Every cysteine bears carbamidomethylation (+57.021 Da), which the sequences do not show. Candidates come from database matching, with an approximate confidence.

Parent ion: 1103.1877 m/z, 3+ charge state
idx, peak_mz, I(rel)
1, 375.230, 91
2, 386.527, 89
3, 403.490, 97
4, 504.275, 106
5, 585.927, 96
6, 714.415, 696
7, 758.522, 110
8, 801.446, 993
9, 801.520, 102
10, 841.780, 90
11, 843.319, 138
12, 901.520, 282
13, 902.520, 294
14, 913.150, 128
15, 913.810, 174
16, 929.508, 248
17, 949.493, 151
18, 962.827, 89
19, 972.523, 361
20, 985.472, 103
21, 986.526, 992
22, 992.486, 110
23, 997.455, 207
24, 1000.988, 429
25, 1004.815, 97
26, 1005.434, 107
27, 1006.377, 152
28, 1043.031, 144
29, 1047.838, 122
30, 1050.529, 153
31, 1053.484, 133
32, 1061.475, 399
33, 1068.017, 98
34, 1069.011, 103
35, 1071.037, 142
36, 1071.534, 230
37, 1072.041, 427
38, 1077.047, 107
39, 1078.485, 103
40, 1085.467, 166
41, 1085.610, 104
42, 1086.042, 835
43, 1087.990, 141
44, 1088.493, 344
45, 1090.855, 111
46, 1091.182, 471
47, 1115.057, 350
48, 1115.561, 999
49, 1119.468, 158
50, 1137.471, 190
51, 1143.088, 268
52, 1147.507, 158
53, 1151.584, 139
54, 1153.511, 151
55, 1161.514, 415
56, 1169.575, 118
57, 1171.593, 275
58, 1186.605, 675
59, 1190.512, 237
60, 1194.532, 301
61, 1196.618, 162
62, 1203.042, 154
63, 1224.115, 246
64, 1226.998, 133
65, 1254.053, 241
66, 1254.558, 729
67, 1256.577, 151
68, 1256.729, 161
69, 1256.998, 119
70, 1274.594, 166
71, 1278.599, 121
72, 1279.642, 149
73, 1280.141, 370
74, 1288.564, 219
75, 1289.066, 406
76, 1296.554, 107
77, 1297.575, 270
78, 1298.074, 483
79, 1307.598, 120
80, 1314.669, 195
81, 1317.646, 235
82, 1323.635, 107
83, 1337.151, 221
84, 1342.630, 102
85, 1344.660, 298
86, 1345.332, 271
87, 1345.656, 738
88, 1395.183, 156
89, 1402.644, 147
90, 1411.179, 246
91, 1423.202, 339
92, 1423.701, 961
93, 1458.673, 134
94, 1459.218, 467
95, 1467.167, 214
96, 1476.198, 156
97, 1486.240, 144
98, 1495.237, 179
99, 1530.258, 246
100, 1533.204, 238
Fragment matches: 375.230 y(3) +SLR | 504.275 y(4) +E | 714.415 y(6) +PL | 801.446 y(7) +S | 929.508 y(8) +Q | 986.526 y(9) +G | 1115.561 y(10) +E | 1186.605 y(11) +A | 1314.669 y(12) +Q | 1000.988 y(18)++ | 1050.529 y(19)++ +V | 1086.042 y(20)++ +A | 1224.115 y(22)++ +YI | 1345.656 y(25)++ +GAD | 1411.179 y(26)++ +M | 1533.204 y(28)++ +DE | 1137.471 b(10) | 1307.598 b(12) +AV | 997.455 b(18)++ | 1061.475 b(19)++ +Q | 1161.514 b(21)++ +AE | 1254.053 b(23)++ +GQ | 1297.575 b(24)++ +S | 1402.644 b(26)++ +PL | 1467.167 b(27)++ +E | 1169.575 y(11)-NH3 | 992.486 y(18)-NH3++ | 1077.047 y(20)-H2O++ | 1337.151 y(25)-NH3++ | 843.319 b(8)-H2O | 1006.377 b(9)-H2O | 1119.468 b(10)-H2O | 1190.512 b(11)-H2O | 1087.990 b(20)-H2O++ | 1088.493 b(20)-NH3++ | 1288.564 b(24)-H2O++ | 1289.066 b(24)-NH3++ | 1298.074 b(24)++ isotope
Ranking: {"ELDEMGADYIAVHTGYDLQAEGQSPLESLR": "99%"}
PTMs: none; Elemental formula: C142H219N37O52S; Intensity explained: 50%; Cleavages seen: 16 of 29; Taxon: Staphylococcus aureus; Precursor neutral mass: 3306.541 Da

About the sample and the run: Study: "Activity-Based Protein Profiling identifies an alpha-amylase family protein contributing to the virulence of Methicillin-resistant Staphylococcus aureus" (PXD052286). Species of origin: Staphylococcus aureus. Conditions of this sample: strain: USA300 JE2; material: cells; medium: tryptic soy agar with 100 mM MgCl2; time: 24 h growth; extract: streptavidin enrichment of probe-labelled proteins. Proteolysis: trypsin. Acquired on LTQ Orbitrap with CID.